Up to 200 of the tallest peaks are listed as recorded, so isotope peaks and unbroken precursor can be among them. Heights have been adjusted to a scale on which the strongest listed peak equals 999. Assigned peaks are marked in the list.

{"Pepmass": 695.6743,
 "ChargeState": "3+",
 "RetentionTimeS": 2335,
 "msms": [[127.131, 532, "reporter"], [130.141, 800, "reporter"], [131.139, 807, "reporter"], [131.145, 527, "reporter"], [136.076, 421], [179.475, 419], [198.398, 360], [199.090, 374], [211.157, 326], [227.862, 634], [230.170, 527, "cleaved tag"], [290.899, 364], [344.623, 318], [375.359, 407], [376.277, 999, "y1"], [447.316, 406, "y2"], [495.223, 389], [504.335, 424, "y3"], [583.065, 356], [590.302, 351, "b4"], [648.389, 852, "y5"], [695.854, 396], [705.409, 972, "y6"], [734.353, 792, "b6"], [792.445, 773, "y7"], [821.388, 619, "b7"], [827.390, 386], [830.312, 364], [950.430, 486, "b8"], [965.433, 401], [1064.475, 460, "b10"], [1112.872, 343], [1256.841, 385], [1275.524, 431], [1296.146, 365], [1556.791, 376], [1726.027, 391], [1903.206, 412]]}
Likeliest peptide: (+229.16)-SESGSGSEGGASASGGSGAK(+229.16) [99%]
Modified residues: a TMT 6/10/11-plex tag on the N-terminus and a TMT 6/10/11-plex tag on K20 | Molecular formula: C76[13C]8H139N23[15N]2O36 | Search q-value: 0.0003 | Protein match: Caseinolytic protease chaperone subunit, isoform C (ClpX, A0A0B4LID7) | Location: 89-108 | Precursor neutral mass: 2084.001 Da | Specificity: one end was not made by the enzyme | Residues the ladder does not order: S1-G4, S5-G6, A11-A13, G16-S17

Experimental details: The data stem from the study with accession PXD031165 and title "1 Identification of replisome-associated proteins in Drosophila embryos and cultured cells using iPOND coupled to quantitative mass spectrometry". The sample under study is from Drosophila melanogaster. Sample conditions: extract: iPOND streptavidin pull-down of EdU-labelled nascent chromatin; multiplexed conditions: EdU pulse and thymidine chase replicates. The peptides result from digestion with trypsin. Peptide fragmentation: HCD.